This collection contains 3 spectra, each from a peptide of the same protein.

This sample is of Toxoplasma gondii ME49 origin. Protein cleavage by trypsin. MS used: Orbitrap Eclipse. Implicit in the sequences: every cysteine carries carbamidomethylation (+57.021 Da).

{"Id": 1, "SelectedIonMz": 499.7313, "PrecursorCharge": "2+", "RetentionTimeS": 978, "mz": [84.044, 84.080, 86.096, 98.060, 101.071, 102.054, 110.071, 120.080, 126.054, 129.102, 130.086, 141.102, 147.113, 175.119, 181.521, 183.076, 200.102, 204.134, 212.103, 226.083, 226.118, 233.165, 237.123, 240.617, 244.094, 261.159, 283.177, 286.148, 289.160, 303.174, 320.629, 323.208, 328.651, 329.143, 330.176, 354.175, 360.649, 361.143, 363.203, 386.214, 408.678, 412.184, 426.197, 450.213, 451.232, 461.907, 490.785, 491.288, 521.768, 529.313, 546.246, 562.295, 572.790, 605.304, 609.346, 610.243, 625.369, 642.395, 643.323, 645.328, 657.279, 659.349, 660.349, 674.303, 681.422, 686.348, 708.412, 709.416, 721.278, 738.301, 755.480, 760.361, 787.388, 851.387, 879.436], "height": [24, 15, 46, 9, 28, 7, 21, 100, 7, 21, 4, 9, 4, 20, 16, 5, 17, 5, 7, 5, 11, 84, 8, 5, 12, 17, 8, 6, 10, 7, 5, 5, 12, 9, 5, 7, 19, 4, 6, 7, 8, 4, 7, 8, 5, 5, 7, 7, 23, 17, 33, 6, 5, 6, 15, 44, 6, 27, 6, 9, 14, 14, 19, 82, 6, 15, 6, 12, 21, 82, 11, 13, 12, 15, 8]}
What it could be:
* FLQCM(+15.99)QR [99%]
Explained peaks:
y1+	175.119
y2+	303.174
y3+	450.213
y4+	610.243
y5+	738.301
y6+	851.387
y6++	426.197
b2+	261.159
y2-NH3+	286.148
y3-CH4SO+	386.214
y4-CH4SO+	546.246
y5-CH4SO+	674.303
y5-NH3+	721.278
y5-NH3++	361.143
y6-CH4SO+	787.388
a2+	233.165
Q-NH3 immonium	84.044
L/I immonium	86.096
Q immonium	101.071
F immonium	120.080
Looks chimeric with: RPQAVGVQPGSAATR [z=3] - y6+ 562.295, b6+ 609.346, y7+ 659.349, b7+ 708.412

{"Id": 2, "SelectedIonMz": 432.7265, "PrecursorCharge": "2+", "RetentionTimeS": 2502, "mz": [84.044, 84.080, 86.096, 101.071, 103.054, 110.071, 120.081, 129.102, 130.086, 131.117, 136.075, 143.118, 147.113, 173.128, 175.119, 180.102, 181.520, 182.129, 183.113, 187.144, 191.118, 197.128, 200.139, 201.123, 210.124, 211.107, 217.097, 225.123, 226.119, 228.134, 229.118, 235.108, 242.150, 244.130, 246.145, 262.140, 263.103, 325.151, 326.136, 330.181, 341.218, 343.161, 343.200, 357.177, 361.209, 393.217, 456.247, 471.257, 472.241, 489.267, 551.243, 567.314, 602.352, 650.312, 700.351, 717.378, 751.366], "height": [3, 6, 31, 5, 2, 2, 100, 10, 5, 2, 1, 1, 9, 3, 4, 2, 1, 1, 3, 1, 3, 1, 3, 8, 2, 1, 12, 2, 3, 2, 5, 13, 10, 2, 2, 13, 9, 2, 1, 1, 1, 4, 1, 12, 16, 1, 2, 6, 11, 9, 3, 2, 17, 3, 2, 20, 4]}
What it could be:
* FDIQVDK [99%]
Explained peaks:
y1+	147.113
y2+	262.140
y3+	361.209
y4+	489.267
y5+	602.352
y6+	717.378
b2+	263.103
y1-H2O+	129.102
y1-NH3+	130.086
y2-H2O+	244.130
y3-H2O+	343.200
y4-H2O+	471.257
y4-NH3+	472.241
y6-NH3+	700.351
a2+	235.108
int(QV-CO)	200.139
int(DI-CO)	201.123
int(QV)	228.134
int(DI)	229.118
int(IQ)	242.150
int(IQV)	341.218
int(QVD)	343.161
int(DIQ)	357.177
int(DIQV)	456.247
Q-NH3 immonium	84.044
K-NH3 immonium	84.080
L/I immonium	86.096
Q immonium	101.071
F immonium	120.081

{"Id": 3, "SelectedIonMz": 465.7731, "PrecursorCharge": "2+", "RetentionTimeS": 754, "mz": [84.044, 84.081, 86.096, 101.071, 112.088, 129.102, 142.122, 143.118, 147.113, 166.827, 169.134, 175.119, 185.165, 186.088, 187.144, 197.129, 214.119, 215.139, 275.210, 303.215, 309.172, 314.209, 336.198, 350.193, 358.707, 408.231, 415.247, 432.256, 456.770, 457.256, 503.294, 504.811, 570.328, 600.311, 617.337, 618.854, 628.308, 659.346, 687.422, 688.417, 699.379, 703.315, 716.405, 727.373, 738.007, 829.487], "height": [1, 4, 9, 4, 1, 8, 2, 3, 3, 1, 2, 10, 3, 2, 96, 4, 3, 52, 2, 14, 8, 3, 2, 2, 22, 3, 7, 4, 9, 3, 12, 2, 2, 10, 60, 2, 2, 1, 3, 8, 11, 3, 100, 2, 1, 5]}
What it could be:
* TLVNAEKR [99%]
Explained peaks:
y1+	175.119
y2+	303.215
y3+	432.256
y4+	503.294
y5+	617.337
y5++	309.172
y6+	716.405
y6++	358.707
y7+	829.487
y7++	415.247
b2+	215.139
b3+	314.209
y5-NH3+	600.311
y6-NH3+	699.379
y6-NH3++	350.193
b2-H2O+	197.129
a2+	187.144
precursor-H2O++	456.770
precursor-NH3++	457.256
int(NA)	186.088
int(VN)	214.119
E-H2O immonium	84.044
K-NH3 immonium	84.081
L/I immonium	86.096
R-NH3 immonium	112.088

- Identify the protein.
  Ribosomal protein RPS15A (RPS15A, A0A125YJX2).

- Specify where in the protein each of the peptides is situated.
  TLVNAEKR (114-121), FLQCMQR (138-144), FDIQVDK (180-186).

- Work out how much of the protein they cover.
  Residues covered: 22; residues in the protein: 231; coverage: 10%.